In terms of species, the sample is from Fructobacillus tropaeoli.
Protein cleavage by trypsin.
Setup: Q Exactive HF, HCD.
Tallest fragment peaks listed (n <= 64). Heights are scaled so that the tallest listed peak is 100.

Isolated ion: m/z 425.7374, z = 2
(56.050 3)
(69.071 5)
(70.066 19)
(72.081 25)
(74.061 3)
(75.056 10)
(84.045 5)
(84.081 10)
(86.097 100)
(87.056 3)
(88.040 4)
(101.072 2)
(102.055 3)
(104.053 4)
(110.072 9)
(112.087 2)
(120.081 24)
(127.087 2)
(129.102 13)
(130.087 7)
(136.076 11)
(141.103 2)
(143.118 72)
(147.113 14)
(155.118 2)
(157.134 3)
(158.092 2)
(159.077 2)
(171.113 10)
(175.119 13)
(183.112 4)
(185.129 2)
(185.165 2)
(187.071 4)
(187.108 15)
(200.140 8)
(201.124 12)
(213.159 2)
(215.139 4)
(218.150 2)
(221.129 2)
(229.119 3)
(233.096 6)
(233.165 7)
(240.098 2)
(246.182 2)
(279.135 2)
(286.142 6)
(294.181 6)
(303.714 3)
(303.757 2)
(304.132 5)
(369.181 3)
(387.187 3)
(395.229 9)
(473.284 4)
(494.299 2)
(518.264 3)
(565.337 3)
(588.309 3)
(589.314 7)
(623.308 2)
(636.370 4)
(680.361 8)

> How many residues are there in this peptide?
Peptide length = 8 residues.

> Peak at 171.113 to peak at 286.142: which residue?
The gap amounts to 115.029; the matching residue is aspartate (D) at residue mass 115.027.

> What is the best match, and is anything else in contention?
GIDAVTFK (very high, 99%)

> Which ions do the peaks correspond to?
147.113: y1, 294.181: y2, 395.229: y3, 494.299: y4, 565.337: y5, 680.361: y6, 171.113: b2, 286.142: b3, 129.102: y1-H2O, 130.087: y1-NH3, 143.118: a2, 159.077: int(DA-CO), 183.112: int(VT-H2O), 187.071: int(DA), 201.124: int(VT), 229.119: int(ID), 387.187: int(DAVT), 72.081: immonium V, 74.061: immonium T, 84.081: immonium K-NH3, 86.097: immonium L/I, 88.040: immonium D, 120.081: immonium F

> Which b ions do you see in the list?
b2 and b3.

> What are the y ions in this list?
y1, y2, y3, y4, y5 and y6.